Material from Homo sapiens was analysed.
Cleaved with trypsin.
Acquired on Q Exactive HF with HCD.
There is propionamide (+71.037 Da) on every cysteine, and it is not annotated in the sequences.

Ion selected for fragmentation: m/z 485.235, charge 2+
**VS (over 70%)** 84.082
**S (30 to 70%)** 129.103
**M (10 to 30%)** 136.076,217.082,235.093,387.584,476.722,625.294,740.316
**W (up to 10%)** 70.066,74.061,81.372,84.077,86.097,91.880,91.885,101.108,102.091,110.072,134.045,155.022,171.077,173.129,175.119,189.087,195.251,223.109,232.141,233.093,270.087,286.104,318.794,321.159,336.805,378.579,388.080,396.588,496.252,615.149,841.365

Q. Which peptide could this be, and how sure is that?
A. KTDEGTYR, probability 99%

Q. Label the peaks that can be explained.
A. [(175.119, "y1"), (496.252, "y4"), (625.294, "y5"), (740.316, "y6"), (841.365, "y7"), (321.159, "y2-NH3"), (101.108, "a1"), (476.722, "parent-NH3++"), (74.061, "imm T"), (84.082, "imm K-NH3"), (136.076, "imm Y")]

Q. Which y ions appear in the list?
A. y1, y4, y5, y6 and y7.

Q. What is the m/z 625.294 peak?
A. The peak at m/z 625.294 is y5: the last 5 residues (EGTYR), charge 1+.